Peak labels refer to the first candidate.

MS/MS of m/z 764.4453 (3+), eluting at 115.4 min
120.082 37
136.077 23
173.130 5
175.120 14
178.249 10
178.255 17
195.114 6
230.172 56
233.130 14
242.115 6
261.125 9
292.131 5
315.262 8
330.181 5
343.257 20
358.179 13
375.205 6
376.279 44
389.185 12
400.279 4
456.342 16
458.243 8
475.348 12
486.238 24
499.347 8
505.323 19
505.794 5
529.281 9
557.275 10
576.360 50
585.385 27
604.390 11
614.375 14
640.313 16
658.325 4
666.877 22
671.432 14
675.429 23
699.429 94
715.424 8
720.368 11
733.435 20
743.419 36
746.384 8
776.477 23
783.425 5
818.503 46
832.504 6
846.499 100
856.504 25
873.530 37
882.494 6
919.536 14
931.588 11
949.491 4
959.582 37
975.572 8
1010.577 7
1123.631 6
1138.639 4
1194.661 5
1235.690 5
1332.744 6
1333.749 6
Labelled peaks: 120.082 (Imm-F); 136.077 (Imm-Y); 195.114 (internal PP); 230.172 (whole tag); 233.130 (internal PY-CO); 261.125 (internal PY); 292.131 (internal YQ); 315.262 (a1); 343.257 (b1); 358.179 (internal PPY); 375.205 (internal NFI); 376.279 (y1); 389.185 (internal PYQ); 456.342 (b2); 486.238 (internal PPYQ); 505.323 (y2); 557.275 (internal PPYQA); 576.360 (y3); 585.385 (b3); 658.325 (internal PPYQAT); 666.877 (y10++); 671.432 (a4); 675.429 (y4); 699.429 (b4); 776.477 (y5); 818.503 (a5); 846.499 (b5); 931.588 (a6); 959.582 (b6); 975.572 (y7); 1138.639 (y8); 1235.690 (y9); 1332.744 (y10); 1333.749 (y10 M+1)
Likeliest peptide: [+229.1629]-ILENFIPPYQATVAEK[+229.1629], 0.99
Modifications: a TMT 6/10/11-plex tag on the N-terminus and a TMT 6/10/11-plex tag on K16 | Elemental formula: C102[13C]8H173N21[15N]2O29 | Error: +7.1 ppm | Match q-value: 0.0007 | Protein match: Glutamyl-tRNA(Gln) amidotransferase subunit A (gatA, B8FP46) | Measured neutral mass: 2290.314 Da

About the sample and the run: Source organism: Desulfitobacterium hafniense DCB-2. The sample: strain: DCB-2; material: cells; extract: OFF-Gel peptide fraction; fraction: 01. Proteolysis was carried out with trypsin. Run on Orbitrap Fusion Lumos, fragmented with HCD.